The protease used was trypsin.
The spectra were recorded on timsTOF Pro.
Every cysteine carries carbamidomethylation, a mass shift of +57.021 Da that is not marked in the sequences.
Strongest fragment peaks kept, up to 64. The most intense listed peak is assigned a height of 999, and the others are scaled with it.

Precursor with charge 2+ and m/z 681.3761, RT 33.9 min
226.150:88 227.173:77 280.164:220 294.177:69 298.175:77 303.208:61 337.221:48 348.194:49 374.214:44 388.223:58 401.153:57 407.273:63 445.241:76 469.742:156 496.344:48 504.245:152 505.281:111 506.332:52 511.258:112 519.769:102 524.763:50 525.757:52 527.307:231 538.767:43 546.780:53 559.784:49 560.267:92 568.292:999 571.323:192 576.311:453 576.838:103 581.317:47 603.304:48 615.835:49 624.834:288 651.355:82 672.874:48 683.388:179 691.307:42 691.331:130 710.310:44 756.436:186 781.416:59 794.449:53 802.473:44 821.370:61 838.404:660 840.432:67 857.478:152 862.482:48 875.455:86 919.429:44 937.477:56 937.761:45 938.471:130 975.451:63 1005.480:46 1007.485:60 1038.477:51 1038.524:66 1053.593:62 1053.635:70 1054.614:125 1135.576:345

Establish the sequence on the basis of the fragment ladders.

For precursor m/z 681.3761 and charge 2+: neutral mass 1360.738 Da.

From a start of water plus a proton (19.018), the y ions read from the C-terminal end:
y ion 505.281: +486.263 = a stretch that the mass alone does not identify
y ion 576.311: +71.030 = A
y ion 691.331: +115.020 = D
y ion 838.404: +147.073 = F
y ion 937.477: +99.073 = V
y ion 1038.524: +101.047 = T
y ion 1135.576: +97.052 = P
Last y -> MH+ (whole peptide): 226.17 = tentatively L/I + L/I

Series: b; read from: N-terminus; start: a proton (1.007):
b2 227.173: +226.166 = tentatively L/I + L/I
b ion 857.478: +630.305 = a stretch that the mass alone does not identify
From the final b ion to the full peptide (MH+, water subtracted): 486.26 = a stretch that the mass alone does not identify

Sequence with mass gaps: <226.166>PTVFDA<486.263>.

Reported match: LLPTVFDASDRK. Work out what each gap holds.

226.166: LL, 226.168 by calculation
486.263: SDRK, 486.255 by calculation
Calculated mass 1360.735 Da; observed 1360.738 Da.

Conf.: very high, 99%
Peaks accounted for: y10^2 (568.29) | y7 (838.40) | y5 (576.31) | y10 (1135.58) | y11^2 (624.83) | int PTV-H2O (280.16) | b8 (857.48) | y6 (691.33) | y9-NH3^2 (511.26) | y4 (505.28) | y9^2 (519.77) | b2 (227.17) | int PTV (298.18) | y9 (1038.52) | y7-NH3 (821.37) | y8 (937.48) | b5-H2O (506.33) | y10-NH3^2 (559.78) | int TVF (348.19) | y11-H2O^2 (615.84)